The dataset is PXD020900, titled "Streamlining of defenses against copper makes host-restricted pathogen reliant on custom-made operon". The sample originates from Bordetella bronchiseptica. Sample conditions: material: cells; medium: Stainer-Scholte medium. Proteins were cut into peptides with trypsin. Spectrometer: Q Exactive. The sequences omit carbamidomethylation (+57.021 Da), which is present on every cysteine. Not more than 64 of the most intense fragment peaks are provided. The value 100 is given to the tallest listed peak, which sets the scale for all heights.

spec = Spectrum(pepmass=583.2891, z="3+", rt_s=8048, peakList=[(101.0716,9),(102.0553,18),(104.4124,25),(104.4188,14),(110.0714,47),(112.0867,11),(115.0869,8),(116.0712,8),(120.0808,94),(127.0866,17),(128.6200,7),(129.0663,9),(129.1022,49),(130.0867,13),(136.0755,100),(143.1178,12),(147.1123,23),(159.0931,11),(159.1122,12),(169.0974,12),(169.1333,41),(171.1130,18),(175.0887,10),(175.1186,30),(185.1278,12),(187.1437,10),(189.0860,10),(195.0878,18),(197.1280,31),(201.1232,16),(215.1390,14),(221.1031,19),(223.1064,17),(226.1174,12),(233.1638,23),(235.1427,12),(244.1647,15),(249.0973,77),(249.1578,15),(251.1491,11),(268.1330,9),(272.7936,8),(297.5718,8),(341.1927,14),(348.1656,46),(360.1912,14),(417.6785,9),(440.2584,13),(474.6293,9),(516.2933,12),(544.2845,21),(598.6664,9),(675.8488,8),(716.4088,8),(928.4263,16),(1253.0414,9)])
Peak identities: 147.1123 y1 +K, 341.1927 y3 +GH, 440.2584 y4 +V, 928.4263 y8, 249.0973 b2 +[-17.0265]-QH, 348.1656 b3 +V, 544.2845 b5 +PV, 129.1022 y1-18, 130.0867 y1-17, 221.1031 a2, 516.2933 a5, 360.1912 internal-PVY, 101.0716 imm Q, 102.0553 imm E, 110.0714 imm H, 136.0755 imm Y
Peptide call: [-17.0265]-QHVPVYINENMVGHK
Reliability: 99%
Formula: C78H118N22O22S
Error: -3.3 ppm
Bond coverage: 7 of 14
From protein: Small ribosomal subunit protein uS19 (rpsS, Q7WRC1)
Measured neutral mass: 1746.845 Da
Stretches of unproven order: Q1-H2, P4-V5, Y6-I7, N8-M11, G13-H14